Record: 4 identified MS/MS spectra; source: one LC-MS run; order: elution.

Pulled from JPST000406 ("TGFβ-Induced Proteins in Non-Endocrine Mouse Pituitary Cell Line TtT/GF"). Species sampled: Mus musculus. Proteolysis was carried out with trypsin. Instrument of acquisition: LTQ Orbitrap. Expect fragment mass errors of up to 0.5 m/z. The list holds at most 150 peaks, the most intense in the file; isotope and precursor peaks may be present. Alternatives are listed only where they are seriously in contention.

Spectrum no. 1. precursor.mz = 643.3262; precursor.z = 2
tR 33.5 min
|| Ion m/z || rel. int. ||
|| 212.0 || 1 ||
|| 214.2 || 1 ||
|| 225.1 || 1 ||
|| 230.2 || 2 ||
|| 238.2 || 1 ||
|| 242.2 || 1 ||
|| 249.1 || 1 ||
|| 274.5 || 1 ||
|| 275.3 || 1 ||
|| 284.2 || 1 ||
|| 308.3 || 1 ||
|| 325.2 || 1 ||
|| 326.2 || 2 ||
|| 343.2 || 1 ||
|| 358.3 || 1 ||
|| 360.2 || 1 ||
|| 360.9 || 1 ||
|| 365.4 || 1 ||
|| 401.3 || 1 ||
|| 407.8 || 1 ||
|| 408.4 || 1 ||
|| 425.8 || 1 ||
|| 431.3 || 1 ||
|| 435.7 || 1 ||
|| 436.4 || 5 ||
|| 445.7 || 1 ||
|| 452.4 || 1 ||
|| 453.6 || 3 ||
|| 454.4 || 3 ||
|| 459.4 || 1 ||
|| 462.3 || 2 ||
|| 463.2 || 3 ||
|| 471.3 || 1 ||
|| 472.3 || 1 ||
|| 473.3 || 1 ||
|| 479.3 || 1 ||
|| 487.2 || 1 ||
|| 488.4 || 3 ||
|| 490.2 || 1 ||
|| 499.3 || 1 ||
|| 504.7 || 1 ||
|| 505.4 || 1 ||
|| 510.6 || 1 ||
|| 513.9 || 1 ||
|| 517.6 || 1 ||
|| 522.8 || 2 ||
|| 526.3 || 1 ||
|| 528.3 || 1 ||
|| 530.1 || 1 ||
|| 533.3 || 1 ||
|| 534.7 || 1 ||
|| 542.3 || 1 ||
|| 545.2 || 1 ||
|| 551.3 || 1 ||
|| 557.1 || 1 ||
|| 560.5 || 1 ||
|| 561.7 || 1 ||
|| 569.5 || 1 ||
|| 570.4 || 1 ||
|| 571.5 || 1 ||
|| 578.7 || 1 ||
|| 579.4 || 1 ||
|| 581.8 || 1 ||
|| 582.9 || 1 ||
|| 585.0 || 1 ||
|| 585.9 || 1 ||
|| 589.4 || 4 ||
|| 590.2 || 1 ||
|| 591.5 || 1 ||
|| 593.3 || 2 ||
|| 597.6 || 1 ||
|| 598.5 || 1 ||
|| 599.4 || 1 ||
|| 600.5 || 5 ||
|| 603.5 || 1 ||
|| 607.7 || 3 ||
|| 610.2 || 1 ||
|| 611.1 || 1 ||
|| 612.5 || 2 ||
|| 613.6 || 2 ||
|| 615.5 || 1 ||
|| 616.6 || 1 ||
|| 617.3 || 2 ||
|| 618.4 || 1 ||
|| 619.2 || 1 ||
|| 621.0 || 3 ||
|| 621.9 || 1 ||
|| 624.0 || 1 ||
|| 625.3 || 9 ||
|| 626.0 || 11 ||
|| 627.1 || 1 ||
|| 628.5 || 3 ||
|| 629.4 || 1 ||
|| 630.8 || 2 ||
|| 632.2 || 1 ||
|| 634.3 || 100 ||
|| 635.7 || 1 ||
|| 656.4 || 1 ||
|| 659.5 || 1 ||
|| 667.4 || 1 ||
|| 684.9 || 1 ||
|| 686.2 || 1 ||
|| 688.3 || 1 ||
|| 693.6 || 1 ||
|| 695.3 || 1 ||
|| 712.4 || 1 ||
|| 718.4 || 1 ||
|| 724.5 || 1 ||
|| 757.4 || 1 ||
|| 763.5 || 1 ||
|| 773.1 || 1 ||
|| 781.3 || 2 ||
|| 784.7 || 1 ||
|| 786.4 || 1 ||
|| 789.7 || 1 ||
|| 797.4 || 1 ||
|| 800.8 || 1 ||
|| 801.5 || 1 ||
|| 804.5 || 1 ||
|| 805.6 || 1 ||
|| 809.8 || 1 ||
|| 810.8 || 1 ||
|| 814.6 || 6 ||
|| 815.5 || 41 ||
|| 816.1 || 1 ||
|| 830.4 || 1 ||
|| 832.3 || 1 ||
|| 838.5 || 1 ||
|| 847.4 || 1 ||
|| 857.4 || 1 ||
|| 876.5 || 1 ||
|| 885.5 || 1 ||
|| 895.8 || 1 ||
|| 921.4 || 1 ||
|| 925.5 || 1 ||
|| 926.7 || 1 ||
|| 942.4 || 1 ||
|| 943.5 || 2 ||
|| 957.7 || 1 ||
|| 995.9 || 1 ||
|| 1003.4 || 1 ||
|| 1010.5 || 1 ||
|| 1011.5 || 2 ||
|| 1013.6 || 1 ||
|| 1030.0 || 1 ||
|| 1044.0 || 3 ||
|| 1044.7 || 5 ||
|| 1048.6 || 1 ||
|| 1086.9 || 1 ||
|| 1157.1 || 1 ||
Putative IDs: {"QLTQPETSYGR(+6)": "99%"}
PTMs: a heavy SILAC label on R11
Molecular formula: C48[13C]6H86N16O20
Order not shown by the fragments: Q1-L2, P5-E6, S8-R11
Assigned peaks:
* 488.4 = y4
* 589.4 = y5
* 815.5 = y7
* 943.5 = y8
* 1044.7 = y9
* 326.2 = b3-NH3
* 454.4 = b4-NH3
* 634.3 = precursor-H2O++
* 590.2 = y5 isotope

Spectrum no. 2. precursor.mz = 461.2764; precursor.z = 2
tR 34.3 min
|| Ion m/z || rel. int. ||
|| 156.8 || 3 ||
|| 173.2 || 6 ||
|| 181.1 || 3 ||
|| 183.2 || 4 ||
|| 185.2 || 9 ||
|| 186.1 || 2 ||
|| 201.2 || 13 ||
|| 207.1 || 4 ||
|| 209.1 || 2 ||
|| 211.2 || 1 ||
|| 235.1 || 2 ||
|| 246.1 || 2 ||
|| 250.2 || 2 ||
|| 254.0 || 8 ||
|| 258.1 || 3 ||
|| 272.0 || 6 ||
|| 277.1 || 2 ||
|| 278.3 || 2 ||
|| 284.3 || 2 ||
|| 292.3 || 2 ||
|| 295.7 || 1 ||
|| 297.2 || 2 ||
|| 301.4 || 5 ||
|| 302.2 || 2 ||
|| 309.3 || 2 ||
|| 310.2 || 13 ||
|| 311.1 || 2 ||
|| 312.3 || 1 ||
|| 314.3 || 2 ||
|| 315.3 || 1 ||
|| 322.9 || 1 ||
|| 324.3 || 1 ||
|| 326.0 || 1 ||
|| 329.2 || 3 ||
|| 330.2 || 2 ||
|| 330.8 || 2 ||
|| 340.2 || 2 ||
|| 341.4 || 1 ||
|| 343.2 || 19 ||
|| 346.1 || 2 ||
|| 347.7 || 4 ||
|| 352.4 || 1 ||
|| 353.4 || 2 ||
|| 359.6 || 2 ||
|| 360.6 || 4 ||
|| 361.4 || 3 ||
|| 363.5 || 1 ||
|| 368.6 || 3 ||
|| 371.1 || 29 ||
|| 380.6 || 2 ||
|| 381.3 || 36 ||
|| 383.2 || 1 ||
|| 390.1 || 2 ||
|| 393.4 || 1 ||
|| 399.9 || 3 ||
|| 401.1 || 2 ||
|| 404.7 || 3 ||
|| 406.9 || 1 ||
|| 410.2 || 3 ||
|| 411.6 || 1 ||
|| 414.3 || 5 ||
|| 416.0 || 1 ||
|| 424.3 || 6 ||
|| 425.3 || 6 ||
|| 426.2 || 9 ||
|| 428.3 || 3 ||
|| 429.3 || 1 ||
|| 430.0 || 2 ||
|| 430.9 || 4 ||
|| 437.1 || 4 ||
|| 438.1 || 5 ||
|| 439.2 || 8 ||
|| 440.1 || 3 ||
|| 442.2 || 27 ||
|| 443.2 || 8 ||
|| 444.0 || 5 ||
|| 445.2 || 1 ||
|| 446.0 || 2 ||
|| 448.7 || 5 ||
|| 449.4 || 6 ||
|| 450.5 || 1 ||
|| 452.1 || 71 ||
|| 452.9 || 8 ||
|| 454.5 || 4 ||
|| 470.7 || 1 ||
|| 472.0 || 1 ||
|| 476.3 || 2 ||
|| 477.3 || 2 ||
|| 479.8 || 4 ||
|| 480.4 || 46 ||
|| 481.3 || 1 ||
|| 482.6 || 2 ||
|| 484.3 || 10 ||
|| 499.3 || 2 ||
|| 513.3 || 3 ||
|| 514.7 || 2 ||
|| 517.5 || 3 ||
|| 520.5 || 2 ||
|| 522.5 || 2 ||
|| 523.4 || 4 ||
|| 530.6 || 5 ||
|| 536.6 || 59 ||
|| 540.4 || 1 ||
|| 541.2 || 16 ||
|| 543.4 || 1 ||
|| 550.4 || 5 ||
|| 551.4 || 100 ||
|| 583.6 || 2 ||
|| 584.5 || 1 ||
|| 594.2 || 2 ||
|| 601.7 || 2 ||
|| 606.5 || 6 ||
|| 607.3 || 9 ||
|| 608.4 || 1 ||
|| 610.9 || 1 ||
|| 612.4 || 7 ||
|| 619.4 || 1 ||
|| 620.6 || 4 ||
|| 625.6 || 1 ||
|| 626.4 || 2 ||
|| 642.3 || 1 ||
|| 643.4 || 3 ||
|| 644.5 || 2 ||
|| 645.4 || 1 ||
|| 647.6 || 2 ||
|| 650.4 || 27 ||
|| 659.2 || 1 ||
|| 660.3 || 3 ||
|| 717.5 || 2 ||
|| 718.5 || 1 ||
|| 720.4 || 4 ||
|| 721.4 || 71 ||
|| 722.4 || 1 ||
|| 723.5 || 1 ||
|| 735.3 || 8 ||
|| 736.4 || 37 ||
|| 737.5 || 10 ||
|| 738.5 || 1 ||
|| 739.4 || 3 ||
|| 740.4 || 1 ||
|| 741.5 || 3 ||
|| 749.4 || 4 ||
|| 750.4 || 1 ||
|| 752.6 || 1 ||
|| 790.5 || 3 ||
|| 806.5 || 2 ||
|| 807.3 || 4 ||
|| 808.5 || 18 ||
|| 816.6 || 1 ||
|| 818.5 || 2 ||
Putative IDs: {"ISAVAVAER(+6)": "99%"}
PTMs: a heavy SILAC label on R9
Molecular formula: C33[13C]6H70N12O13
Order not shown by the fragments: none
Assigned peaks:
* 181.1 = y1
* 310.2 = y2
* 381.3 = y3
* 480.4 = y4
* 551.4 = y5
* 650.4 = y6
* 721.4 = y7
* 808.5 = y8
* 201.2 = b2
* 371.1 = b4
* 442.2 = b5
* 541.2 = b6
* 612.4 = b7
* 741.5 = b8
* 790.5 = y8-H2O
* 183.2 = b2-H2O
* 254.0 = b3-H2O
* 424.3 = b5-H2O
* 523.4 = b6-H2O
* 173.2 = a2
* 343.2 = a4
* 452.1 = precursor-H2O++
* 443.2 = b5 isotope
* 481.3 = y4 isotope
* 722.4 = y7 isotope

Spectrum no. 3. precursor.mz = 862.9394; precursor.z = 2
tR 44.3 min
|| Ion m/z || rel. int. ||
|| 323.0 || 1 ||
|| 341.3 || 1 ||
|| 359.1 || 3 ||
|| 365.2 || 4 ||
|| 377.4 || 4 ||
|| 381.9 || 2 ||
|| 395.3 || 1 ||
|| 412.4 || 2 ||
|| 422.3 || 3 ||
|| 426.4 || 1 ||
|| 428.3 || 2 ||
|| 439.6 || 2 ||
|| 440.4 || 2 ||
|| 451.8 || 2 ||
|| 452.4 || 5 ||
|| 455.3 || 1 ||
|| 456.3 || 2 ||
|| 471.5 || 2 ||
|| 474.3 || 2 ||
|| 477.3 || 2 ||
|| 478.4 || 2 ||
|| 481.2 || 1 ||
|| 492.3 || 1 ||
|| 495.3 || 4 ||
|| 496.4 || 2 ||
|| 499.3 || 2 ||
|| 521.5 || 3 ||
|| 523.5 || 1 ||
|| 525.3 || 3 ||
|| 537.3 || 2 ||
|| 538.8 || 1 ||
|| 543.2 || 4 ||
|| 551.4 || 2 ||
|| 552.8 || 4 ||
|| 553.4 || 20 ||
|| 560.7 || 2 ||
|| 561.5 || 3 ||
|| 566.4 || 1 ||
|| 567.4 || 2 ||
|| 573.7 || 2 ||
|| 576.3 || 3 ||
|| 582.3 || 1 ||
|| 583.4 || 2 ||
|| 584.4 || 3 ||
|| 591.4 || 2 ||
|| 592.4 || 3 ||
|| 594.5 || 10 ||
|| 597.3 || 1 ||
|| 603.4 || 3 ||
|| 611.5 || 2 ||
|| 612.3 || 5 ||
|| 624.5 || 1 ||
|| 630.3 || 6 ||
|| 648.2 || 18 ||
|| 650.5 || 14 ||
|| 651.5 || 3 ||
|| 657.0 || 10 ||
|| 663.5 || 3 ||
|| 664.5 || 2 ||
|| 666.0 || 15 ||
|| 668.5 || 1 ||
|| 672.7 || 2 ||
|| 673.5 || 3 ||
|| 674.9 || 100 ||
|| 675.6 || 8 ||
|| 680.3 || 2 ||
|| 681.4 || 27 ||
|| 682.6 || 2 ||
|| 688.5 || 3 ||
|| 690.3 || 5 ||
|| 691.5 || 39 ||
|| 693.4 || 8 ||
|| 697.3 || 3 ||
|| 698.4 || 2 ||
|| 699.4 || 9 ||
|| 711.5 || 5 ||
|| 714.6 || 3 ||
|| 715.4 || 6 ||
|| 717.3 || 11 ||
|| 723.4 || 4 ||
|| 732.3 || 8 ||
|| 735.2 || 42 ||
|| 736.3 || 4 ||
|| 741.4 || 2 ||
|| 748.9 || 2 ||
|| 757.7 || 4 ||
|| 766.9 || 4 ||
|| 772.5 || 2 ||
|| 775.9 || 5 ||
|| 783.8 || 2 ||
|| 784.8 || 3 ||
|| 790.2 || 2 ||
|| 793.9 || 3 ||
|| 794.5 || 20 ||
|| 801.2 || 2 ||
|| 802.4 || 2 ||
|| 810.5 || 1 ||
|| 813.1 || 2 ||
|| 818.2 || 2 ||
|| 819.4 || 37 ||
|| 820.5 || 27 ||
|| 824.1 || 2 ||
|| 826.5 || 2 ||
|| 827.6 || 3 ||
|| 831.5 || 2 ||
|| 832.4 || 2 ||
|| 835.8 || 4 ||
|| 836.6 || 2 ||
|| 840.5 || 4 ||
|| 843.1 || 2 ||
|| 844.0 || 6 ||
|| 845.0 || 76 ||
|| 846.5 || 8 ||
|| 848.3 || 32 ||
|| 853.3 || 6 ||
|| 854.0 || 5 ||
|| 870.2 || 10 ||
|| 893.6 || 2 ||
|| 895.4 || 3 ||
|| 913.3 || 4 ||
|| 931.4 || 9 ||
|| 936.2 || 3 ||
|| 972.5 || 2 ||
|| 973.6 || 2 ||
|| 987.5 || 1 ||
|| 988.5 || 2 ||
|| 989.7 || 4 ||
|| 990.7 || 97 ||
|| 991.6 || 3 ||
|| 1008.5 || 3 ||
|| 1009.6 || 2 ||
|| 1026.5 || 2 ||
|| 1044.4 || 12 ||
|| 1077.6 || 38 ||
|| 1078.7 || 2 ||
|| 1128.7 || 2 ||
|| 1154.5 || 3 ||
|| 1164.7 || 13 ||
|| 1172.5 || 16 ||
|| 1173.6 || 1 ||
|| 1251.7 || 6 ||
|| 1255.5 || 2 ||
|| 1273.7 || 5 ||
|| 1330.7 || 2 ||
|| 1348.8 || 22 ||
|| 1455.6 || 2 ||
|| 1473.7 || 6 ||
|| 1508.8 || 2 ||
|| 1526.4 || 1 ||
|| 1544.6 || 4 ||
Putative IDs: {"SSSDPSSSPVLQTSLAR(+6)": "99%"}
PTMs: a heavy SILAC label on R17
Molecular formula: C64[13C]6H119N21O29
Order not shown by the fragments: S3-D4, S14-L15, A16-R17
Assigned peaks:
* 452.4 = y4
* 553.4 = y5
* 681.4 = y6
* 794.5 = y7
* 893.6 = y8
* 990.7 = y9
* 1077.6 = y10
* 1164.7 = y11
* 1251.7 = y12
* 1348.8 = y13
* 674.9 = y13++
* 775.9 = y15++
* 819.4 = y16++
* 474.3 = b5
* 648.2 = b7
* 735.2 = b8
* 931.4 = b10
* 1044.4 = b11
* 1172.5 = b12
* 1273.7 = b13
* 1473.7 = b15
* 666.0 = y13-H2O++
* 359.1 = b4-H2O
* 543.2 = b6-H2O
* 630.3 = b7-H2O
* 717.3 = b8-H2O
* 1154.5 = b12-H2O
* 682.6 = y6 isotope
* 736.3 = b8 isotope
* 991.6 = y9 isotope
* 1078.7 = y10 isotope
* 1173.6 = b12 isotope

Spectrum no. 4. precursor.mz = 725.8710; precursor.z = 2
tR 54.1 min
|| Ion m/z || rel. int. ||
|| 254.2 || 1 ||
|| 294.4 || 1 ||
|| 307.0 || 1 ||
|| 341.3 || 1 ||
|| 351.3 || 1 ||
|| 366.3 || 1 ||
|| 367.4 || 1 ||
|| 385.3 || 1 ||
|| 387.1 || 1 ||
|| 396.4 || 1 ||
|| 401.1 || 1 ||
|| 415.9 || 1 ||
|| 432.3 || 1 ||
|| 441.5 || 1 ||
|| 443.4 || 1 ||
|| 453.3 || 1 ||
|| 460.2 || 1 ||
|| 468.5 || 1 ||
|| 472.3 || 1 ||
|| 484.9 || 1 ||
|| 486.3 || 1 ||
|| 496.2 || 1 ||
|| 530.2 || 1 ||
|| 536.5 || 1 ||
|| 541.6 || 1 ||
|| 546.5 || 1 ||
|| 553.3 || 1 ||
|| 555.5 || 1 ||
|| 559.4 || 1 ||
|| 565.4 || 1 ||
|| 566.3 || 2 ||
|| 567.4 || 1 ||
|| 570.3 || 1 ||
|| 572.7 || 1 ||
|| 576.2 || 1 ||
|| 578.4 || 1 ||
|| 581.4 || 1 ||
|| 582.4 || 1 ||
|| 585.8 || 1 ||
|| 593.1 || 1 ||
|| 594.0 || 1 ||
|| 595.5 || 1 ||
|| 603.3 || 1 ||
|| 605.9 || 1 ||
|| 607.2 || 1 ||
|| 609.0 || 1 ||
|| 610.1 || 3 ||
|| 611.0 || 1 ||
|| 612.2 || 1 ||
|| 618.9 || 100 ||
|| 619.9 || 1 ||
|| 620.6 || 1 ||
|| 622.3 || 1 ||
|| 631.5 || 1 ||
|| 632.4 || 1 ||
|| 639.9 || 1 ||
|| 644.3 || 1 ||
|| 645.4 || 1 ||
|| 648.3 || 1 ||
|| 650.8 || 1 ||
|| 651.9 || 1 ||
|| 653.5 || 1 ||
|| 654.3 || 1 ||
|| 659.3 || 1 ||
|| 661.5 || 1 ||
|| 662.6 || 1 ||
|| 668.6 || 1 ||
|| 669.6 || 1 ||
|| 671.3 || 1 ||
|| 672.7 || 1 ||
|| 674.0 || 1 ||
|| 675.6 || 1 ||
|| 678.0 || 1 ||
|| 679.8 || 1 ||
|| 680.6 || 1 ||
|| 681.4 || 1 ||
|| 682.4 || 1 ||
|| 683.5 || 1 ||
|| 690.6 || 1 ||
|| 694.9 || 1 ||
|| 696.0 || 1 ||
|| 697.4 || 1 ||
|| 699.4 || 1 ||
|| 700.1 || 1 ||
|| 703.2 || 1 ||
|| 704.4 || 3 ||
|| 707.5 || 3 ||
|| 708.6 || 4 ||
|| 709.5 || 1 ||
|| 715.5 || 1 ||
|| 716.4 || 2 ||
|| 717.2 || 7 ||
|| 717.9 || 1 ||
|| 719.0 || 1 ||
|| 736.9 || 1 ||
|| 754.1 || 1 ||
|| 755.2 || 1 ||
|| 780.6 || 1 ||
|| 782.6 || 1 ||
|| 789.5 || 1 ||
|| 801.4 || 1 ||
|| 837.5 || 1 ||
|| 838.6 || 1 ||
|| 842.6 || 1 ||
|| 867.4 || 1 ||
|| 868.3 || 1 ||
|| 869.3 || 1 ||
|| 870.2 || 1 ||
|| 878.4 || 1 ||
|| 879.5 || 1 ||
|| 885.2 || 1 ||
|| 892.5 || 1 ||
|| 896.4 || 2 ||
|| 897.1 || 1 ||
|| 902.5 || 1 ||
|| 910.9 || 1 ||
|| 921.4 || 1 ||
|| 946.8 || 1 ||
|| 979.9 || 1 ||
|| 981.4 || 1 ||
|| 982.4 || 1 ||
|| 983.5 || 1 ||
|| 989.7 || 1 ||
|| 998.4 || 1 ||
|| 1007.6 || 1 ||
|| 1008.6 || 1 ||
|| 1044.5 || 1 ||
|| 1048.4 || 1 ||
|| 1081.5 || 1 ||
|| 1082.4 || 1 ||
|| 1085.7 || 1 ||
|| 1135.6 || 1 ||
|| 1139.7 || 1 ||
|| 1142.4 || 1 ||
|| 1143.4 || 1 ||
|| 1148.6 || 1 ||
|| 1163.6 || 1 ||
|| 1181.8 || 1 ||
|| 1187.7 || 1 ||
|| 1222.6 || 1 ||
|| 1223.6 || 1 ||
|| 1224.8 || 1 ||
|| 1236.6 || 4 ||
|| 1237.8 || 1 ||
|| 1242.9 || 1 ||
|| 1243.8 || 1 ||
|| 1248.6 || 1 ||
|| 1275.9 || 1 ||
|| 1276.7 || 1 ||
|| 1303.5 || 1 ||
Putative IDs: {"TLPGWNTDISNAR(+6)": "90%"}
PTMs: a heavy SILAC label on R13
Molecular formula: C56[13C]6H97N19O21
Order not shown by the fragments: T1-L2, P3-W5, N6-R13
Assigned peaks:
* 896.4 = y8
* 1236.6 = y11
* 618.9 = y11++
* 610.1 = y11-H2O++
* 717.2 = precursor-H2O++
* 1237.8 = y11 isotope